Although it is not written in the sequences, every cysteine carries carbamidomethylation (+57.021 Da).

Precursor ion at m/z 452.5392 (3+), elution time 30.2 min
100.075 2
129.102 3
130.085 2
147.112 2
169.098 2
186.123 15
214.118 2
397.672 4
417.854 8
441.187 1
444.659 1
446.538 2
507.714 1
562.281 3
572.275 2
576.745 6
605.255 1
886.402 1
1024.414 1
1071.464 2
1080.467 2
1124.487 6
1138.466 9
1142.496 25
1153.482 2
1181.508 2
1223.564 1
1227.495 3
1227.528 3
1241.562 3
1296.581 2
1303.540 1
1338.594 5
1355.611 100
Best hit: NVALVSGDTENAK with a calcium ion in place of two protons (+37.947 Da) (unlocalised) (90%)
Marked peaks: 1355.61 p, 1142.50 y(11), 186.12 a(2), 1138.47 b(11), 1124.49 y(11)-H2O, 1241.56 y(12), 129.10 y(1)-H2O, 562.28 y(5), 147.11 y(1), 130.09 y(1)-NH3, 214.12 b(2), 446.54 p-H2O³⁺, 1071.46 y(10), 1024.41 b(10)

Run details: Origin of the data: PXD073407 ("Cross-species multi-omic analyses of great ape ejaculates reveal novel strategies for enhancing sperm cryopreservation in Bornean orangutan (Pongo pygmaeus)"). Species in the dataset: Pan troglodytes and Pongo pygmaeus. The digestion used trypsin. MS instrument: Orbitrap Fusion.